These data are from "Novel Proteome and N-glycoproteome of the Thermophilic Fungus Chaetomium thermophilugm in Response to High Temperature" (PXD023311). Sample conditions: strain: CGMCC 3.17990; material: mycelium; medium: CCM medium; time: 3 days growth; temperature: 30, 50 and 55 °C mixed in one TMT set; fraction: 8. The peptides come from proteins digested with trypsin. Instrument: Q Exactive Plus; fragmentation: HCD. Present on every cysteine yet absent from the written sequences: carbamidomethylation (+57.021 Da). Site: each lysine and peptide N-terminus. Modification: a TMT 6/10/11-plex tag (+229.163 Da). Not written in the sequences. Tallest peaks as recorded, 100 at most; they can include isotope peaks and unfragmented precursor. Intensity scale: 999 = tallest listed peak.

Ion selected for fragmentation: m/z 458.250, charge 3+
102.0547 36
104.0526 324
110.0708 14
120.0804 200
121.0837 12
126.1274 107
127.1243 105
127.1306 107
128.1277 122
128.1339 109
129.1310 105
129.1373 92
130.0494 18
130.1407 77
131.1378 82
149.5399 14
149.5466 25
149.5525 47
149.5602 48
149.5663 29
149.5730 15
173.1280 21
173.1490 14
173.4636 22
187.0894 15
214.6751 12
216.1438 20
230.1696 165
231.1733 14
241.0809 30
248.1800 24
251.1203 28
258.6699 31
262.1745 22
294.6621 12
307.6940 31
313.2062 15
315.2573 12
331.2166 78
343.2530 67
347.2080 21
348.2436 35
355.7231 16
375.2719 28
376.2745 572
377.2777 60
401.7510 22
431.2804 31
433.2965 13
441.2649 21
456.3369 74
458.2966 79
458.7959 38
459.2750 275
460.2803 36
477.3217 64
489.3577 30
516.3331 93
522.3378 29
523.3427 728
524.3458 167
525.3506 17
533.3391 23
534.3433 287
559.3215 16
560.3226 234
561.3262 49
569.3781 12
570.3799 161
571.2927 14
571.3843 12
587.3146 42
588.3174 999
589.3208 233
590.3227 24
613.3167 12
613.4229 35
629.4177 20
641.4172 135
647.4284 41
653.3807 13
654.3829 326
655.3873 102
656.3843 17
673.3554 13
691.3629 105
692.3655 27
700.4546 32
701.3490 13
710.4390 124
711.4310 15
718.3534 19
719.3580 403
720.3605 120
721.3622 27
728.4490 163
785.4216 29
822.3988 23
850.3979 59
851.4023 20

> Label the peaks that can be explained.
588.3174 b3, 523.3427 y2, 376.2745 y1, 719.3580 b4, 654.3829 y3, 104.0526 Imm-M, 560.3226 a3, 589.3208 b3 iso1, 120.0804 Imm-F, 524.3458 y2 iso1, 230.1696 whole tag, 128.1277 reporter, 720.3605 b4 iso1, 128.1339 reporter, 127.1306 reporter, 126.1274 reporter, 691.3629 a4, 129.1310 reporter, 127.1243 reporter, 655.3873 y3 iso1, 129.1373 reporter, 131.1378 reporter, 331.2166 b1, 130.1407 reporter, 377.2777 y1 iso1, 850.3979 b5, 561.3262 a3 iso1, 102.0547 Imm-E, 431.2804 a2, 785.4216 y4, 692.3655 a4 iso1, 721.3622 b4 iso2, 590.3227 b3 iso2, 822.3988 a5, 262.1745 y2²⁺, 441.2649 b2-H2O, 851.4023 b5 iso1, 525.3506 y2 iso2, 231.1733 whole tag iso1, 571.2927 b3-NH3, 701.3490 b4-H2O, 121.0837 Imm-F iso1

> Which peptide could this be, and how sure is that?
- TQEMMFK - high, 99%
Probably mixed in: LINASIGTK, 3+, precursor 458.96. Ions: 456.3369 b2, 477.3217 y2, 534.3433 y3, 570.3799 b3, 641.4172 b4, 647.4284 y4, 728.4490 b5